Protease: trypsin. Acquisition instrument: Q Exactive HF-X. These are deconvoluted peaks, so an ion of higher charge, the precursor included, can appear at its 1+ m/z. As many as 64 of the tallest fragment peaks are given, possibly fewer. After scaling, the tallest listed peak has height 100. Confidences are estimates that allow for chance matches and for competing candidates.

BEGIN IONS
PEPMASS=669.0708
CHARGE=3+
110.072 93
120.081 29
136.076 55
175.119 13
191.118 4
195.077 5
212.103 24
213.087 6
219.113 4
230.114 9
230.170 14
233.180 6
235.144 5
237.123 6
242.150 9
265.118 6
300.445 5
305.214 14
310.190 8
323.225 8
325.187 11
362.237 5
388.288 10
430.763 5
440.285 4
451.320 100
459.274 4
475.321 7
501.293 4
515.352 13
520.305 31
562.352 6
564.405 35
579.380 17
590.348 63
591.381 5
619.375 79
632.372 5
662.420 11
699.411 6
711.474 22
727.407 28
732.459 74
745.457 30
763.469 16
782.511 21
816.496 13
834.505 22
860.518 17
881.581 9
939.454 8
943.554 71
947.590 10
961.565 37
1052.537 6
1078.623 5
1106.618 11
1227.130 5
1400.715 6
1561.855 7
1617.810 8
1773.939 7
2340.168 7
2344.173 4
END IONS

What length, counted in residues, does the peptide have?
12 residues long.

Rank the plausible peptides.
(+304.21)-SQVLQTYVAFLK(+304.21) 99%

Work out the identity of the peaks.
451.320 y(1) +K(+304.21), 564.405 y(2) +L, 711.474 y(3) +F, 782.511 y(4) +A, 881.581 y(5) +V, 520.305 b(2) +(+304.21)-SQ, 619.375 b(3) +V, 732.459 b(4) +L, 860.518 b(5) +Q, 961.565 b(6) +T, 943.554 b(6)-H2O, 1106.618 b(7)-H2O, 591.381 a(3), 191.118 int AF-CO, 212.103 int QT-H2O, 219.113 int AF, 230.114 int QT, 237.123 int TY-CO, 242.150 int LQ, 265.118 int TY, 120.081 immonium F, 136.076 immonium Y, 305.214 whole tag

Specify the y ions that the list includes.
y1, y2, y3, y4 and y5.

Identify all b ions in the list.
b2, b3, b4, b5 and b6.